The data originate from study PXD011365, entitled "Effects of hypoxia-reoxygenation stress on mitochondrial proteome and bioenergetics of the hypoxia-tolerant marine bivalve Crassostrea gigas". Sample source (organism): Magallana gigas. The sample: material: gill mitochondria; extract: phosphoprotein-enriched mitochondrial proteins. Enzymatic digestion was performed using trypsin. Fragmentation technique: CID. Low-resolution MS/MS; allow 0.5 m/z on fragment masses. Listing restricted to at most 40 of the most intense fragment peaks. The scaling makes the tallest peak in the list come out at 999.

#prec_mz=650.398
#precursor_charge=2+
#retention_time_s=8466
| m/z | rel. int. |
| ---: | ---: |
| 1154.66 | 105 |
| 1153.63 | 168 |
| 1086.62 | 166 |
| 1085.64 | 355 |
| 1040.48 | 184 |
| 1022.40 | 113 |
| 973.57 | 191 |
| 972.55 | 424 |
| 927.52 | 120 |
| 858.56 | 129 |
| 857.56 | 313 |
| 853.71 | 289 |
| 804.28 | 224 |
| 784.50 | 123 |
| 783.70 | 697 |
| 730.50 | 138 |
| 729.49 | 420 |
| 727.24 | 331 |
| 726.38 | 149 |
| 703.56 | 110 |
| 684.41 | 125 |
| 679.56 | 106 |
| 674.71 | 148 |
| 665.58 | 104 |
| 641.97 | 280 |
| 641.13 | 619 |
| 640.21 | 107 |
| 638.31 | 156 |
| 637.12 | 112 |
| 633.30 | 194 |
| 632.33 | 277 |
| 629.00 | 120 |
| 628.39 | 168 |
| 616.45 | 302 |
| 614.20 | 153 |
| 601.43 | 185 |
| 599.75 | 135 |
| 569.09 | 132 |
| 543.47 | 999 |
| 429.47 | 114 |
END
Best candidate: TLLDKLNELLK - 0.99
Elemental formula: C59H106N14O18
Monoisotopic mass: 1298.7810 Da
Intensity explained: 52%
Observed mass: 1298.781 Da
Interpreted peaks: y7++ 429.47 | y9++ 543.47 | y5 616.45 | p-H2O++ 641.13 | b6 684.41 | y6 729.49 | y6 M+1 730.50 | y7 857.56 | y7 M+1 858.56 | b8 927.52 | y8 972.55 | y8 M+1 973.57 | b9 1040.48 | y9 1085.64 | y9 M+1 1086.62 | b10 1153.63 | b10 M+1 1154.66